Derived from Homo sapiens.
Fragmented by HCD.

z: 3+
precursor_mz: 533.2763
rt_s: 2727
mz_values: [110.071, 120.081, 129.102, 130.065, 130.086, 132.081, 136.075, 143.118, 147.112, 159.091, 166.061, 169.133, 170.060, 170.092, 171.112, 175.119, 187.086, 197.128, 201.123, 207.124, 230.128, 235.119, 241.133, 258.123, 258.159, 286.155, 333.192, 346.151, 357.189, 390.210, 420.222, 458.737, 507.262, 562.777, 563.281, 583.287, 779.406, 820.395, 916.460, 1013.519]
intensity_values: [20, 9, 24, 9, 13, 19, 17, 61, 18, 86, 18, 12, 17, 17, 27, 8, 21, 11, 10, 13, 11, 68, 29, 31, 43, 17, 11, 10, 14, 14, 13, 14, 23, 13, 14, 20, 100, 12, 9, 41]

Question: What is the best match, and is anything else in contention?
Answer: VAWVEPHPVYSWK (99%)

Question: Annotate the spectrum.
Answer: 147.112: y(1), 333.192: y(2), 420.222: y(3), 583.287: y(4), 779.406: y(6), 390.210: y(6)++, 1013.519: y(8), 507.262: y(8)++, 171.112: b(2), 357.189: b(3), 916.460: b(8), 458.737: b(8)++, 129.102: y(1)-H2O, 130.086: y(1)-NH3, 562.777: y(9)-H2O++, 143.118: a(2), 169.133: internal PV-CO, 197.128: internal PV, 207.124: internal PH-CO, 230.128: internal AW-CO, 235.119: internal PH, 258.123: internal AW, 258.159: internal WV-CO, 286.155: internal WV, 110.071: Imm-H, 136.075: Imm-Y, 159.091: Imm-W, 563.281: y(9)-H2O++ isotope